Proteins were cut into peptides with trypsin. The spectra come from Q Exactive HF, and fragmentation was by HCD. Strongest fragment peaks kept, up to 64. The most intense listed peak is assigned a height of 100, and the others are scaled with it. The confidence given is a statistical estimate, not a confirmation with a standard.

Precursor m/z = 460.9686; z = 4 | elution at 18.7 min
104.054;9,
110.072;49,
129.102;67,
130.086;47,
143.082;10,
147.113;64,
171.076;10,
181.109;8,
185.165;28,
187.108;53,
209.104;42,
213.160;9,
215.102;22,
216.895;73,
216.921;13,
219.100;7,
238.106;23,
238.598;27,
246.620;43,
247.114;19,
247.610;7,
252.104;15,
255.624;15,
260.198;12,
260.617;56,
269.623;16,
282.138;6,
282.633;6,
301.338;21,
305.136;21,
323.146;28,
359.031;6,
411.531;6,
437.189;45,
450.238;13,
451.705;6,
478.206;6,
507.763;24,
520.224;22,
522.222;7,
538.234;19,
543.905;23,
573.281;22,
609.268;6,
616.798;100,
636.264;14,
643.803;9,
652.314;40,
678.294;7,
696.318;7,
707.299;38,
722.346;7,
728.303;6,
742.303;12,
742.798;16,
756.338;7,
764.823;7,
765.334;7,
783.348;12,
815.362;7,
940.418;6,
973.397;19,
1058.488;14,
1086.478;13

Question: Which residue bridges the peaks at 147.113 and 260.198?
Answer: The gap equals 113.085 and corresponds to leucine or isoleucine (L/I), which has a residue mass of 113.084.

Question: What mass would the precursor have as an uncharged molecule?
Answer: 1839.845 Da, which is the difference m/z − 1.00728 multiplied by 4.

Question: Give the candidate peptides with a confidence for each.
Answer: HANNTASMHRAAESCIK
ID confidence: 99%

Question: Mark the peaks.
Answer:
* 147.11 = y1
* 260.20 = y2
* 450.24 = y4
* 507.76 = y9^2
* 573.28 = y10^2
* 616.80 = y11^2
* 411.53 = y11^3
* 652.31 = y12^2
* 209.10 = b2
* 323.15 = b3
* 437.19 = b4
* 219.10 = b4^2
* 538.23 = b5
* 269.62 = b5^2
* 609.27 = b6
* 305.14 = b6^2
* 696.32 = b7
* 129.10 = y1-H2O
* 130.09 = y1-NH3
* 643.80 = y12-NH3^2
* 520.22 = b5-H2O
* 260.62 = b5-H2O^2
* 678.29 = b7-H2O
* 181.11 = a2
* 143.08 = internal AA
* 104.05 = Imm-M
* 110.07 = Imm-H

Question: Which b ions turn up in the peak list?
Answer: b2, b3, b4, b5, b6 and b7.

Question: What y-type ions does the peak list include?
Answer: y1, y2, y4, y9, y10, y11 and y12.

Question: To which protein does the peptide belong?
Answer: Cannabinoid receptor 1 (Cnr1, P47746), residues 436 to 452.